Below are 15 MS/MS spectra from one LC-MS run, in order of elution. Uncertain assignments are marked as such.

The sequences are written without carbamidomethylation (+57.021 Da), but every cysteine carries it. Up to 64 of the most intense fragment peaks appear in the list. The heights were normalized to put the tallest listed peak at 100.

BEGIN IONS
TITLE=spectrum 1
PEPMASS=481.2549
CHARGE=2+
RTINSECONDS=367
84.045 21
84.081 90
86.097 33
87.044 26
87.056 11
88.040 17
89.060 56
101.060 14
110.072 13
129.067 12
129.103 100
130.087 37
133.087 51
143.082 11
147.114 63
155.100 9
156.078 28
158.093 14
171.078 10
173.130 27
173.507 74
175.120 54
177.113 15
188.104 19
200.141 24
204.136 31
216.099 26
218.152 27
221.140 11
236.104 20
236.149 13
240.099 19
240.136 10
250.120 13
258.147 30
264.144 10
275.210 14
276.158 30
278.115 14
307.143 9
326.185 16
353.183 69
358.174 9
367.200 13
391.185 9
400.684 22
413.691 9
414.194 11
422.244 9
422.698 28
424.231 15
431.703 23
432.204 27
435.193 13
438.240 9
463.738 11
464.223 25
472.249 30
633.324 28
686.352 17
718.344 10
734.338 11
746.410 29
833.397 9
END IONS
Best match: NTINKDEK
Match confidence: 98%
Fragment assignments:
y1-H2O+ 129.103
imm(K-NH3) 84.081
y1+ 147.114
y1-NH3+ 130.087
imm(L/I) 86.097
y2-H2O+ 258.147
y2+ 276.158
p-H2O++ 472.249
y6+ 746.410
y5+ 633.324
b2+ 216.099
imm(E-H2O) 84.045
a2+ 188.104
imm(D) 88.040
b6+ 686.352
y7++ 424.231
a1+ 87.056
internal-NKD 358.174
y3+ 391.185

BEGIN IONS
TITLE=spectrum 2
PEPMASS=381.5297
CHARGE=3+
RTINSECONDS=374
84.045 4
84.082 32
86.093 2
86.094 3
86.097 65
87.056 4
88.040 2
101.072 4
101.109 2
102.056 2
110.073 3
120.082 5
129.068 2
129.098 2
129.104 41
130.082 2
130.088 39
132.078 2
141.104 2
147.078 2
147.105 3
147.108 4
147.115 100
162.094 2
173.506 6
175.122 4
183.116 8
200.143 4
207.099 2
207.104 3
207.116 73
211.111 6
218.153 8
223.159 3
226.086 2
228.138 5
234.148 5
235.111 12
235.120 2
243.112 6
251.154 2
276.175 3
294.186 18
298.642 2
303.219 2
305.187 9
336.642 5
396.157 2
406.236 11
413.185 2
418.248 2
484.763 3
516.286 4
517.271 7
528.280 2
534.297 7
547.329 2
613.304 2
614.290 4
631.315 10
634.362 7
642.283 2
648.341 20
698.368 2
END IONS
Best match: SSNRPPQSNR
Match confidence: 70%
Fragment assignments:
imm(N) 87.056
imm(Q-NH3) 84.045
imm(Q) 101.072
y1+ 175.122
y8++ 484.763
a2+ 147.078
y6+ 698.368
y9++ 528.280

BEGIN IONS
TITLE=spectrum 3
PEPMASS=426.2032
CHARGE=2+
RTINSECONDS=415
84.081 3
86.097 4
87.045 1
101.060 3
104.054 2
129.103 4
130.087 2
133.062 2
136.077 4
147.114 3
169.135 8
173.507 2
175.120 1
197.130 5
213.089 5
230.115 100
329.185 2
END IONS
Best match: CSQSIEK
Match confidence: 60%
Fragment assignments:
y1-H2O+ 129.103
imm(L/I) 86.097
imm(K-NH3) 84.081
y1+ 147.114
y1-NH3+ 130.087

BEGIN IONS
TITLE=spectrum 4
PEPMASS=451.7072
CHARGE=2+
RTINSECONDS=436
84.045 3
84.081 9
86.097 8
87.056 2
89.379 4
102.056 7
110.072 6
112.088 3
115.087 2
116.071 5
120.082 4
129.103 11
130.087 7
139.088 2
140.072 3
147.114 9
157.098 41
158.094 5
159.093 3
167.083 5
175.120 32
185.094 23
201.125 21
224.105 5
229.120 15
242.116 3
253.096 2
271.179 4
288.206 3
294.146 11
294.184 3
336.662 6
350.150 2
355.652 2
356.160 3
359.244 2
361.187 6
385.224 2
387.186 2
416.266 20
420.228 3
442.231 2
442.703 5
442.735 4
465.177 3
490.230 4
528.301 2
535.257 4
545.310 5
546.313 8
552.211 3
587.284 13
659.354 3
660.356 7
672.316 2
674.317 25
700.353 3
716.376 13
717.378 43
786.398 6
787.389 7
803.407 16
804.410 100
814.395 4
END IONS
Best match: ETHDSWK
Match confidence: 90%
Fragment assignments:
y1-H2O+ 129.103
y1+ 147.114
imm(K-NH3) 84.081
y1-NH3+ 130.087
a1+ 102.056
y5++ 336.662
imm(H) 110.072
p-H2O++ 442.703
y4+ 535.257
b4-H2O+ 465.177
imm(E-H2O) 84.045
b5-H2O+ 552.211
y3+ 420.228
imm(W) 159.093
y6++ 387.186
y5+ 672.316
b3-H2O+ 350.150

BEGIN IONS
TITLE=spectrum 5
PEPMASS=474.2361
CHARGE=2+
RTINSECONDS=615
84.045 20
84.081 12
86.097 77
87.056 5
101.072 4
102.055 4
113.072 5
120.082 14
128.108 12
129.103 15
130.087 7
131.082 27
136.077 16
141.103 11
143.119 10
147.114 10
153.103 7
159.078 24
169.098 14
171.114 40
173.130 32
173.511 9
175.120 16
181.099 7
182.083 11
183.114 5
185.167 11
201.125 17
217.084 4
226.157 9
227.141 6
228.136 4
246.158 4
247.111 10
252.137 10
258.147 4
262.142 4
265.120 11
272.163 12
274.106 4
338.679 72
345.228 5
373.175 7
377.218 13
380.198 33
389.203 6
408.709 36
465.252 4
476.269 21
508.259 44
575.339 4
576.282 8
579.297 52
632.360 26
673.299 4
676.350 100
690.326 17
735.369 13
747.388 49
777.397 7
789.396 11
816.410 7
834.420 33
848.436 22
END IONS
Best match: SAVNWQDK
Match confidence: 90%
Fragment assignments:
a2+ 131.082
b2+ 159.078
imm(Q-NH3) 84.045
y5+ 690.326
y1-H2O+ 129.103
imm(K-NH3) 84.081
y6+ 789.396
y1+ 147.114
y4+ 576.282
y3-NH3+ 373.175
y1-NH3+ 130.087
imm(N) 87.056
b3+ 258.147
y5-NH3+ 673.299
imm(Q) 101.072
y2+ 262.142

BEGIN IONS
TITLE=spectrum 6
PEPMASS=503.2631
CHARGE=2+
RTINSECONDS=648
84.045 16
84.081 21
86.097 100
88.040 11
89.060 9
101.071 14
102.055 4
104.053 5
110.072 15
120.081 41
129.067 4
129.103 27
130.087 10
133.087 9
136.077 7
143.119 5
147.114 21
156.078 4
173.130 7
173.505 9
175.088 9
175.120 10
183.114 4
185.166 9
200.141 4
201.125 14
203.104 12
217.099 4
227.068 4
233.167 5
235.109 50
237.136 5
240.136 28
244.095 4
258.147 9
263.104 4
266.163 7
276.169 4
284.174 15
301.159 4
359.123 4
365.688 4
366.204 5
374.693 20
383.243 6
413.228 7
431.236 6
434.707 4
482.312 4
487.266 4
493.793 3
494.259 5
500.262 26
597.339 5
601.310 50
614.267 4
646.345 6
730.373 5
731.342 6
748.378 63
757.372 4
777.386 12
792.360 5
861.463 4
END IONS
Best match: KFNESQPR
Match confidence: 85%
Fragment assignments:
imm(F) 120.081
imm(K-NH3) 84.081
imm(E-H2O) 84.045
imm(Q) 101.071
y1+ 175.120
p-H2O++ 494.259
b2+ 276.169
imm(E) 102.055
y4+ 487.266

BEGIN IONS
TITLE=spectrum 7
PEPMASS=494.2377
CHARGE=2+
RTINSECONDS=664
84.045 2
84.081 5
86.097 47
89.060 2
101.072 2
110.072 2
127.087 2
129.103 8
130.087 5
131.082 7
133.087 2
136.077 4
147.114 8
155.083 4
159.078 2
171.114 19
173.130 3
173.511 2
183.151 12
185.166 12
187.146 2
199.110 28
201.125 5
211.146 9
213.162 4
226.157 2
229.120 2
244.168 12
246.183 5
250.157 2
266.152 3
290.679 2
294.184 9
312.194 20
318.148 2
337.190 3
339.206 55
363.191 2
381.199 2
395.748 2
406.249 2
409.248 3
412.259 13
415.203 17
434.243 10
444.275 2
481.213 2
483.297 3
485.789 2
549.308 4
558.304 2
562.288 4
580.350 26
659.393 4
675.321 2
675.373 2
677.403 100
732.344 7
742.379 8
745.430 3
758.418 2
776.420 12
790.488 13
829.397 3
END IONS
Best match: SAPGYYMAK
Match confidence: 90%
Fragment assignments:
y7++ 415.203
y1-H2O+ 129.103
y1+ 147.114
a2+ 131.082
y6+ 732.344
imm(K-NH3) 84.081
y1-NH3+ 130.087
y2-NH3+ 201.125
imm(Y) 136.077
y7+ 829.397
b2+ 159.078
y5+ 675.321

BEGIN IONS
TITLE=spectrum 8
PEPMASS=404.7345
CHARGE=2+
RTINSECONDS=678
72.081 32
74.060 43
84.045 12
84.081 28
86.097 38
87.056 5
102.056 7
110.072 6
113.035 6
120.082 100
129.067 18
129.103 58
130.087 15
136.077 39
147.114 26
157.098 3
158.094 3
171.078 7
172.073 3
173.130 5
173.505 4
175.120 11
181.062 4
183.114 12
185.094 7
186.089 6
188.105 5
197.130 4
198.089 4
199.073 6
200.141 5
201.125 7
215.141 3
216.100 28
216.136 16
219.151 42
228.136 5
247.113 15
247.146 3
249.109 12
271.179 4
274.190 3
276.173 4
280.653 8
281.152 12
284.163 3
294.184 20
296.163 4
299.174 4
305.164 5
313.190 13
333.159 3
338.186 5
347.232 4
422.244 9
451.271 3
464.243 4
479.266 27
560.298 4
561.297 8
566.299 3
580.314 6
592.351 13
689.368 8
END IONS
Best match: QAYVSLK
Match confidence: 60%
Fragment assignments:
y1-H2O+ 129.103
imm(Y) 136.077
imm(L/I) 86.097
imm(V) 72.081
imm(K-NH3) 84.081
y1+ 147.114
y1-NH3+ 130.087
imm(Q-NH3) 84.045
y3+ 347.232
y4-NH3++ 215.141

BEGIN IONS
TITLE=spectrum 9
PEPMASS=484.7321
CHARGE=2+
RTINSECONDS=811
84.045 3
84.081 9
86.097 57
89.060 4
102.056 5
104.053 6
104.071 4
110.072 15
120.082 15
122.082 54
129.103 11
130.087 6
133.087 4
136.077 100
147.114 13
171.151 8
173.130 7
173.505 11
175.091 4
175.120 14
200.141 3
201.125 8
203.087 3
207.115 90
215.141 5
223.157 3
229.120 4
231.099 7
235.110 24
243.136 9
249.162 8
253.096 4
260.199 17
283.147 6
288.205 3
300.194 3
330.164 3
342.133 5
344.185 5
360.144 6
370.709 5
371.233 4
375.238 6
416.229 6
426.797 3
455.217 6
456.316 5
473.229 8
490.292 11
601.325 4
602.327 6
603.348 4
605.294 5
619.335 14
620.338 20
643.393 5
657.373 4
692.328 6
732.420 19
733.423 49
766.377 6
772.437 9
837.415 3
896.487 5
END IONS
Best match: MADVTFER
Match confidence: 90%
Fragment assignments:
imm(F) 120.082
y1+ 175.120
y6+ 766.377
imm(M) 104.053
imm(E) 102.056
a2+ 175.091
y7+ 837.415
imm(E-H2O) 84.045
b2+ 203.087

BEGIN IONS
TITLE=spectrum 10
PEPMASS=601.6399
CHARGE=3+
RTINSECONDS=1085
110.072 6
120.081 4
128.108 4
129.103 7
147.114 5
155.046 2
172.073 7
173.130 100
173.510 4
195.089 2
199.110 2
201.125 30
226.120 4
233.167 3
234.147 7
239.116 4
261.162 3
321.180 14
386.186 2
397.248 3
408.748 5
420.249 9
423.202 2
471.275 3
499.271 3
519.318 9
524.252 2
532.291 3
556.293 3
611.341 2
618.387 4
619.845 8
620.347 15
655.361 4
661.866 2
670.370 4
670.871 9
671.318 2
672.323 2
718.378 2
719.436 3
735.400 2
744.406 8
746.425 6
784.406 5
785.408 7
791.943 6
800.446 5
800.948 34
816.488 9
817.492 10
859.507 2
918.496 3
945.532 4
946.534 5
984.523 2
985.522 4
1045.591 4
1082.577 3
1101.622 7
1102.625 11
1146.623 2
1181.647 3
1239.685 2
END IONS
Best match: GNVEEQTDALTITHFK
Match confidence: 90%
Fragment assignments:
y1-H2O+ 129.103
b2+ 172.073
imm(H) 110.072
y6+ 746.425
y1+ 147.114
imm(F) 120.081
y4+ 532.291
y10+ 1146.623
y7+ 859.507
b2-NH3+ 155.046

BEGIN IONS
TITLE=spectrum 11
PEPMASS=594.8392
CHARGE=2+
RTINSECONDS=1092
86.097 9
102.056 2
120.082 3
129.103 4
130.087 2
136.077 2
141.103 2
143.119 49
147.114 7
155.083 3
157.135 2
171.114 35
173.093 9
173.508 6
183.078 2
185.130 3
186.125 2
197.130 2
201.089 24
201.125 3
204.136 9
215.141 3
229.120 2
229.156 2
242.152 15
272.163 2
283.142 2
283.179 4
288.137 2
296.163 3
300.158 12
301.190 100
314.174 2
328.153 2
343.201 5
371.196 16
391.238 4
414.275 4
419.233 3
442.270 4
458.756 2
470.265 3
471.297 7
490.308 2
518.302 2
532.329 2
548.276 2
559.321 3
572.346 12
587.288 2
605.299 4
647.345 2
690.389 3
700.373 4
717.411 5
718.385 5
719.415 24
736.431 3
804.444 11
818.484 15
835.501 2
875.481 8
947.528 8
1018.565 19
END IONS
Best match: APNAVVITFEK
Match confidence: 90%
Fragment assignments:
imm(L/I) 86.097
y1+ 147.114
y1-H2O+ 129.103
y6+ 736.431
y10++ 559.321
imm(F) 120.082
y1-NH3+ 130.087
b3+ 283.142
imm(E) 102.056
a2+ 141.103
y7+ 835.501

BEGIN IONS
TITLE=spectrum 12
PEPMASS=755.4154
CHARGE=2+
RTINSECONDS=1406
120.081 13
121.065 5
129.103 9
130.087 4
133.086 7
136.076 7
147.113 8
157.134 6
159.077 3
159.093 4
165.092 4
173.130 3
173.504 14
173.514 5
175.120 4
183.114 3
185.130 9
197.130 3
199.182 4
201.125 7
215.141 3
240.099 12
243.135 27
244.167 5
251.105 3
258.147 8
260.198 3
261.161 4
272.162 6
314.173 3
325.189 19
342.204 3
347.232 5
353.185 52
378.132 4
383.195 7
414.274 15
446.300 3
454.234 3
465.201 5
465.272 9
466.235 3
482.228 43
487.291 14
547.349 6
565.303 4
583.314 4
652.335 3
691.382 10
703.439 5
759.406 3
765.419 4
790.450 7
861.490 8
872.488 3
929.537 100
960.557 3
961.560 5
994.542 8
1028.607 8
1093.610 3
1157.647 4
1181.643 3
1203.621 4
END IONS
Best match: [Gln->pyro-Glu]-QQLELERRQQAK
Match confidence: 90%
Fragment assignments:
b3+ 353.185
b4+ 482.228
a3+ 325.189
b2+ 240.099
y11-NH3++ 691.382
y1-H2O+ 129.103
y8+ 1028.607
y1+ 147.113
y2-NH3+ 201.125
b4-NH3+ 465.201
y9+ 1157.647
y1-NH3+ 130.087
a4+ 454.234

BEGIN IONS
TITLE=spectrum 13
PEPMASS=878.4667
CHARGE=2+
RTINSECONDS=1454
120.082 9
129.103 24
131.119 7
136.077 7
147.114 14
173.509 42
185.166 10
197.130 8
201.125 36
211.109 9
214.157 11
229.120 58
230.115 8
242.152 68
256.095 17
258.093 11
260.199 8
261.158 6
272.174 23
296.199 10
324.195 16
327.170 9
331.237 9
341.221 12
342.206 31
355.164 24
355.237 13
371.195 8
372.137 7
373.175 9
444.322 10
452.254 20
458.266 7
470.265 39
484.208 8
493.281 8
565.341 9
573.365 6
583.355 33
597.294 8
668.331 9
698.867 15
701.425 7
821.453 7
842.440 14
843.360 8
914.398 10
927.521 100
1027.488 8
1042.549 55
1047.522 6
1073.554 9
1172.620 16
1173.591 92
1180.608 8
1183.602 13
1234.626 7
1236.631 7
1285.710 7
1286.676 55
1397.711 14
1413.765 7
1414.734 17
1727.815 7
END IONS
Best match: EVIQIMDPEQEIALK
Match confidence: 99%
Fragment assignments:
y8+ 927.521
y10+ 1173.591
internal-IQ 242.152
b2+ 229.120
y11+ 1286.676
y9+ 1042.549
b4+ 470.265
a2+ 201.125
b5+ 583.355
b3+ 342.206
internal-PEQ 355.164
y1-H2O+ 129.103
b4-H2O+ 452.254
y12+ 1414.734
b3-H2O+ 324.195
y12-H2O++ 698.867
y12-NH3+ 1397.711
y1+ 147.114
internal-IQI 355.237
internal-VIQ 341.221
internal-IQ-CO 214.157
y4+ 444.322
b5-H2O+ 565.341
b2-H2O+ 211.109
y3+ 331.237
internal-PEQEIA 668.331
y2+ 260.199
internal-PEQEI 597.294
internal-QEI 371.195
internal-PEQE 484.208
y6+ 701.425
y5+ 573.365

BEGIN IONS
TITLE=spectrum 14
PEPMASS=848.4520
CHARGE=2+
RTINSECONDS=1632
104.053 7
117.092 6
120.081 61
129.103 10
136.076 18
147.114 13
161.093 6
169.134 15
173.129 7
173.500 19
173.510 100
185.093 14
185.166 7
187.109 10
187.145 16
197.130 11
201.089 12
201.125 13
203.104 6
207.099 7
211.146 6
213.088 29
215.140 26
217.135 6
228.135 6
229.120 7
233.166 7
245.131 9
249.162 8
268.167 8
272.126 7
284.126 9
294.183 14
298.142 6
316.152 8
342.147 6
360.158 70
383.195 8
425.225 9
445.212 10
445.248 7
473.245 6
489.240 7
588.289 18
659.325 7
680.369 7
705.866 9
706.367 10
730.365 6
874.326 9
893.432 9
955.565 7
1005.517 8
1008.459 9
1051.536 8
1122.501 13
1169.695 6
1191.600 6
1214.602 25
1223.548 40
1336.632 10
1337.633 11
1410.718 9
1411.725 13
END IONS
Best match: TLAPVYEELGELYAK
Match confidence: 90%
Fragment assignments:
b2+ 215.140
y10+ 1214.602
imm(Y) 136.076
a2+ 187.145
y2-NH3+ 201.125
y12+ M+1 1411.725
y1+ 147.114
b2-H2O+ 197.130
y1-H2O+ 129.103
y12++ M+1 706.367
y12+ 1410.718
y12++ 705.866
b3-H2O+ 268.167
y9+ 1051.536
y6+ 680.369

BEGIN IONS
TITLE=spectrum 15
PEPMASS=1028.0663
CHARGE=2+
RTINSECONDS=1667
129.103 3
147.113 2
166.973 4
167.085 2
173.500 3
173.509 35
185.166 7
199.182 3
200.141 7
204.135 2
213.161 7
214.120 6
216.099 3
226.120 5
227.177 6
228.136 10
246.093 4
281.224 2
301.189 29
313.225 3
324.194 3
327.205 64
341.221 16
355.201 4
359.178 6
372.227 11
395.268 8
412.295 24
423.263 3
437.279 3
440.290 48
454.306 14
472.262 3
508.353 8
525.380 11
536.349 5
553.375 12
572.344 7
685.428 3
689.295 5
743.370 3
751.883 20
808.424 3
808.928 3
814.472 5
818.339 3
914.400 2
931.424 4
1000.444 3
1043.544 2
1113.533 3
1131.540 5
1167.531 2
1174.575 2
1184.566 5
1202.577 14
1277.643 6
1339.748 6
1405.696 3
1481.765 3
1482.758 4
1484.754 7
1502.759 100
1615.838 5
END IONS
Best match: LVNLLPQSFNDELSLAPGK
Match confidence: 99%
Fragment assignments:
y14+ 1502.759
b3+ 327.205
b4+ 440.290
y3+ 301.189
a4+ 412.295
y14++ 751.883
internal-NLL 341.221
b5+ 553.375
a5+ 525.380
y4+ 372.227
internal-NL 228.136
y6+ 572.344
y14-H2O+ 1484.754
internal-NL-CO 200.141
b2+ 213.161
a2+ 185.166
internal-VN 214.120
internal-LL 227.177
y12+ 1277.643
y15+ 1615.838
b5-NH3+ 536.349
internal-PQSFND 689.295
y8+ 814.472
internal-PQ 226.120
y4-NH3+ 355.201
b4-NH3+ 423.263
y15++ M+1 808.928
internal-QS 216.099
y7+ 685.428
y13+ 1405.696
internal-LL-CO 199.182
y14-NH3++ 743.370
y1-H2O+ 129.103
y15++ 808.424
y10+ 1043.544
y1+ 147.113
y2+ 204.135

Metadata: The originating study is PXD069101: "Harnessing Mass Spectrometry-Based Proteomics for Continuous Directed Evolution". The material is from Saccharomyces cerevisiae. Yeast OrthoRep populations carrying the Arabidopsis methionine synthases AtMS1 or AtMS2 were continuously evolved under rising selenomethionine in methionine-free medium. Label-free untargeted proteomics compared evolved with unevolved (starter) populations of each enzyme to assess target enzyme abundance and host methionine metabolic adaptation. Sample conditions: method: nano C18 LC, Orbitrap Fusion DDA, label-free. The protein sample was treated with trypsin for digestion. Ions fragmented via HCD.